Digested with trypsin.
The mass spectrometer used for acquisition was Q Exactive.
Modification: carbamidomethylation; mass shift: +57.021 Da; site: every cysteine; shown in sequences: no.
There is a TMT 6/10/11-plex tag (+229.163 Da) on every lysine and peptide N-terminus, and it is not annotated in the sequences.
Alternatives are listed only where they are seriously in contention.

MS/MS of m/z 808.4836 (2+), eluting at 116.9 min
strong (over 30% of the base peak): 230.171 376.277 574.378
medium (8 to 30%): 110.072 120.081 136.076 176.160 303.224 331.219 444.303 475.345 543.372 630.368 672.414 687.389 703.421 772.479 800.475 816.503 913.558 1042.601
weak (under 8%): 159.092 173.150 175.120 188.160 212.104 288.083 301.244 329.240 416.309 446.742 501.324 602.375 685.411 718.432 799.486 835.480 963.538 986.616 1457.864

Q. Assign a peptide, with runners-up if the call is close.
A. TLGEGILEPTK (almost certain, 99%)

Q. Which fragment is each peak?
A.
230.17 → cleaved tag
574.38 → y3
376.28 → y1
687.39 → b5
1042.60 → b8
331.22 → b1
444.30 → b2
800.48 → b6
913.56 → b7
772.48 → a6
630.37 → b4
703.42 → y4
303.22 → a1
816.50 → y5
501.32 → b3
416.31 → a2
602.38 → a4
986.62 → y7
685.41 → y4-H2O
799.49 → precursor-H2O++

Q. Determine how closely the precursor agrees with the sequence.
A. Using the theoretical m/z of 808.4872, one obtains an error of -4.4 ppm.

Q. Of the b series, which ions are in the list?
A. b1, b2, b3, b4, b5, b6, b7 and b8.

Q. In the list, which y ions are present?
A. y1, y3, y4, y5 and y7.

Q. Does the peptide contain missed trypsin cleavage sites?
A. Zero.